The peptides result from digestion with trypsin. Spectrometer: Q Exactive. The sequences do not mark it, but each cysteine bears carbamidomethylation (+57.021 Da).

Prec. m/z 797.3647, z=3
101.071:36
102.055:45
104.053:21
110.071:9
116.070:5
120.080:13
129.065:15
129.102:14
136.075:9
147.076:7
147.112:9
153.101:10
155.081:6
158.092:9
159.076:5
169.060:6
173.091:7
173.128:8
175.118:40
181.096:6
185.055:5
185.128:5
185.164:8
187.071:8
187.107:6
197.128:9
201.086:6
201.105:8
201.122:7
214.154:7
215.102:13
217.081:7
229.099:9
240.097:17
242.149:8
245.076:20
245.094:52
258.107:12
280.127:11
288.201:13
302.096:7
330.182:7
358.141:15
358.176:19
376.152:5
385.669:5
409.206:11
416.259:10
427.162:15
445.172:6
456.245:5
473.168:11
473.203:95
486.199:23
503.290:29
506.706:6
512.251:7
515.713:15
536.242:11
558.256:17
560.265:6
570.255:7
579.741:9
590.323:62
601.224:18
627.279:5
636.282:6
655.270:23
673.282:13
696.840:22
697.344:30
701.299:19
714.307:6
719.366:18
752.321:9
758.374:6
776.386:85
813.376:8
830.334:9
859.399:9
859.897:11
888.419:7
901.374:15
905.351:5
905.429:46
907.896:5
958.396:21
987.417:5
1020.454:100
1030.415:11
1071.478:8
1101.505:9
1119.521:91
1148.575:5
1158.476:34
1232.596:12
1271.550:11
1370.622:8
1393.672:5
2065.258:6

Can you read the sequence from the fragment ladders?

Precursor record: m/z 797.3647 | charge 3+ | neutral mass 2389.072 Da.

The y-ion series, read from the C-terminus, with a start of 19.018 (water plus a proton):
y1 175.118: +156.100 = R
y2 288.201: +113.083 = L/I
y3 416.259: +128.058 = Q
y4 503.290: +87.031 = S
y5 590.323: +87.033 = S
y6 719.366: +129.043 = E
y7 776.386: +57.020 = G
y8 905.429: +129.043 = E
y9 1020.454: +115.025 = D
y10 1119.521: +99.067 = V
y11 1232.596: +113.075 = L/I
MH+ - last y ion: 1157.48 = a gap of unknown composition

b series read N-terminus first; origin at a proton (1.007):
b2 201.086: +200.079 = possibly A + E
b4 445.172: +244.086 = possibly D + E, or M(+15.99) + P
b5 558.256: +113.084 = L/I
b6 673.282: +115.026 = D
b8 901.374: +228.092 = possibly D + L/I, or E + V, or M + P, or N + N
b9 1030.415: +129.041 = E
b10 1158.476: +128.061 = Q
b11 1271.550: +113.074 = L/I
b12 1370.622: +99.072 = V

From these steps alone: <gap 200.079><gap 244.086>LD<gap 228.092>EQLVDEGESSQLR. Leu and Ile weigh the same, so both are written L.

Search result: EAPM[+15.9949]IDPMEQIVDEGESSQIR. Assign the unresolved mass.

200.079 Da is EA, whose residues add up to 200.080.
244.086 Da is PM[+15.9949], whose residues add up to 244.088.
228.092 Da is PM, whose residues add up to 228.093.
Total: 2389.078 Da calculated, 2389.072 Da from the precursor.

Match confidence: 0.99
Peak assignments:
Q immonium	101.07
a1	102.06
M immonium	104.05
y1-NH3	158.09
int EG-CO	159.08
int EG-H2O	169.06
a2	173.09
y1	175.12
int EG	187.07
int VD-CO	187.11
b2	201.09
int PM-CO	201.11
int QI-CO	214.15
int VD	215.10
int ES	217.08
int PM	229.10
int EQ-H2O	240.10
int QI	242.15
int DE	245.08
int PM[+15.9949]	245.09
int EQ	258.11
b3-H2O	280.13
y2	288.20
int DEG	302.10
int PME	358.14
int PM[+15.9949]I	358.18
int M[+15.9949]ID	376.15
y3	416.26
b4-H2O	427.16
b4	445.17
int QIVD	456.25
int DPME	473.17
int PM[+15.9949]ID	473.20
int PMEQ	486.20
y4	503.29
b5	558.26
y10²⁺	560.27
int PM[+15.9949]IDP	570.26
y5	590.32
b6-H2O	655.27
b6	673.28
int PM[+15.9949]IDPM	701.30
y6	719.37
b7-H2O	752.32
y7-H2O	758.37
y7	776.39
y15²⁺	859.40
y15²⁺+i	859.90
b8	901.37
y8	905.43
y9	1020.45
b9	1030.42
y10-H2O	1101.51
y10	1119.52
b10	1158.48
y11	1232.60
b11	1271.55
b12	1370.62